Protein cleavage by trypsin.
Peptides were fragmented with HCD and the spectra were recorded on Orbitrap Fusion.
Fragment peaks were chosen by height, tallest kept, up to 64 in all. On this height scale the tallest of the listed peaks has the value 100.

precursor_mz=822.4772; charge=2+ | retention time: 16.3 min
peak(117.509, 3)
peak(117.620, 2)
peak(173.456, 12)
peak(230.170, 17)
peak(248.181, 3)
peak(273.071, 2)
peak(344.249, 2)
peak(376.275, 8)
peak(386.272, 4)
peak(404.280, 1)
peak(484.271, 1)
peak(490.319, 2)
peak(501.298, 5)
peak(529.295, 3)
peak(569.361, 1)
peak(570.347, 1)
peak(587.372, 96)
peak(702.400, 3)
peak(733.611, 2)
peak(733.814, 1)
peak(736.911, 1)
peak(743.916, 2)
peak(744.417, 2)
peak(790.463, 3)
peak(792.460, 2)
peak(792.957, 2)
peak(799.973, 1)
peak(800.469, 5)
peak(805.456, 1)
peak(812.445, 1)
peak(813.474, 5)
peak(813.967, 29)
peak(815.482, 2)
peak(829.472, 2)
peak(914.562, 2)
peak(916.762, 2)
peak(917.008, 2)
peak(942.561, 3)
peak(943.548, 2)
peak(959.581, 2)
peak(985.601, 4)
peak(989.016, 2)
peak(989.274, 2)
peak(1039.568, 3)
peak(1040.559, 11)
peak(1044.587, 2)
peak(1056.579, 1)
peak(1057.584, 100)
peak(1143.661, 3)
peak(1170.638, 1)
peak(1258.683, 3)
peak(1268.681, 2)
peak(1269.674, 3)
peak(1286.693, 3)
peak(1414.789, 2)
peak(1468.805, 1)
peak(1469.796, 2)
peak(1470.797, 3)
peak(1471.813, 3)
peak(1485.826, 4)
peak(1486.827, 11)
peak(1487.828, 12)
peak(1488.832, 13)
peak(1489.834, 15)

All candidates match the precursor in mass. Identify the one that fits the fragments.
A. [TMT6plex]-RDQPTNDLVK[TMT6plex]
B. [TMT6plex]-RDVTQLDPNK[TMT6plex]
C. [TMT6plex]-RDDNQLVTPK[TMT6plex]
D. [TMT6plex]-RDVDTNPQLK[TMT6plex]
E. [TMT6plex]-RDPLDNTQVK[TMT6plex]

B
Matched b and y ion counts: 6 for A, 16 for B, 6 for C, 7 for D and 6 for E.

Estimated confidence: 0.99
Ions assigned: 1057.584 = b7 | 587.372 = y3 | 813.967 = precursor-NH3^2+ | 230.170 = cleaved tag | 1040.559 = b7-NH3 | 376.275 = y1 | 813.474 = precursor-H2O^2+ | 501.298 = b2 | 386.272 = b1 | 529.295 = b7^2+ | 702.400 = y4 | 1258.683 = y9 | 942.561 = b6 | 1039.568 = b7-H2O | 1143.661 = y8 | 815.482 = y5 | 914.562 = a6 | 943.548 = y6 | 829.472 = b5 | 490.319 = y2 | 1268.681 = b9 | 1044.587 = y7 | 812.445 = b5-NH3 | 569.361 = y3-H2O | 484.271 = b2-NH3 | 570.347 = y3-NH3